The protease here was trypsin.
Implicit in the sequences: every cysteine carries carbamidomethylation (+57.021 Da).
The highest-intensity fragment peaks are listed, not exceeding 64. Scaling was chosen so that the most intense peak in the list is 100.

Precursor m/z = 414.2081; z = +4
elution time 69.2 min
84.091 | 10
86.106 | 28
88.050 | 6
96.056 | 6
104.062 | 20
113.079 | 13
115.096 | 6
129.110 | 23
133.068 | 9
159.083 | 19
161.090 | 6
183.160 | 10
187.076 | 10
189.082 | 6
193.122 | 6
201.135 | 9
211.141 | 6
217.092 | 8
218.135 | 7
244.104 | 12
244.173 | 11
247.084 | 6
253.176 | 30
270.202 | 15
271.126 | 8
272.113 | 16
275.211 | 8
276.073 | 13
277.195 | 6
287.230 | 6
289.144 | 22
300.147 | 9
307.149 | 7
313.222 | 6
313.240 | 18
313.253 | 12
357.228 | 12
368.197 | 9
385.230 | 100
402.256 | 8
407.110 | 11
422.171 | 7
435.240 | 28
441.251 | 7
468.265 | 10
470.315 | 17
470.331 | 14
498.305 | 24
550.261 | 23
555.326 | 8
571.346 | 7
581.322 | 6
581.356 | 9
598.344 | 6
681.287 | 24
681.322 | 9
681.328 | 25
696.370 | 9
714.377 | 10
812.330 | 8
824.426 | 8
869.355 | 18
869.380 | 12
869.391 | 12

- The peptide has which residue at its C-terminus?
  That is lysine (K).

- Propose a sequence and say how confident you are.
  1. LRDLTDAGMMDCKK	confident, 99%

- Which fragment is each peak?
  275.211 -> y2; 357.228 -> a3; 368.197 -> b3-NH3; 435.240 -> y3; 498.305 -> b4; 550.261 -> y4; 681.287 -> b12-H2O 2+; 696.370 -> b6-H2O; 714.377 -> b6; 812.330 -> y6; 824.426 -> b8-H2O; 869.380 -> y7

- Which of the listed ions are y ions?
  y2, y3, y4, y6 and y7.

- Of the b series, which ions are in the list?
  b4 and b6.

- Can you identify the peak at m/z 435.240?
  The peak at m/z 435.240 is assigned to y3, which represents the last 3 residues (CKK), charge 1+.